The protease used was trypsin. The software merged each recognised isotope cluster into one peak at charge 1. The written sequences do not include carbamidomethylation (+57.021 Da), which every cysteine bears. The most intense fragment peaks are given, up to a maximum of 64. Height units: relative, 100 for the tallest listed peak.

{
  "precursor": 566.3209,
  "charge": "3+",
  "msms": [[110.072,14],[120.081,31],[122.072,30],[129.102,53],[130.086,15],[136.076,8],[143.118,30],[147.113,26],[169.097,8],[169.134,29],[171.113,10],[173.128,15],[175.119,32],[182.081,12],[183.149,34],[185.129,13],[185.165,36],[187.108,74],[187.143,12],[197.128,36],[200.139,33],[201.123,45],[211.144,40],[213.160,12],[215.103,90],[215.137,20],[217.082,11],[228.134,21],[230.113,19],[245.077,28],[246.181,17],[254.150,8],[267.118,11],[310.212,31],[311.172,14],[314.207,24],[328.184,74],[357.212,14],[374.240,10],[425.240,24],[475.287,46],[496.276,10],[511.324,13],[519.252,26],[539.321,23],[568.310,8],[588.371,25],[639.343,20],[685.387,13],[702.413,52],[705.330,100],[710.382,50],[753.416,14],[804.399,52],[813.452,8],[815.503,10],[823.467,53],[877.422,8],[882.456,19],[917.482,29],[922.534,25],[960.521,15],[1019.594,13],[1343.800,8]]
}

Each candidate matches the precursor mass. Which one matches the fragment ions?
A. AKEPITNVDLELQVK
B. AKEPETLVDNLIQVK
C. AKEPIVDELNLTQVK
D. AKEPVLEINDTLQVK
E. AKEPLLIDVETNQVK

Choose C, AKEPIVDELNLTQVK.

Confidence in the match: 99%
Marked peaks: y1-H2O = 129.102; y1-NH3 = 130.086; y1 = 147.113; b2 = 200.139; y2 = 246.181; b3-H2O = 311.172; y3-NH3 = 357.212; y3 = 374.240; y4 = 475.287; a5 = 511.324; b5 = 539.321; y5 = 588.371; y6-NH3 = 685.387; y6 = 702.413; b7 = 753.416; y14 2+ = 813.452; y7 = 815.503; b8 = 882.456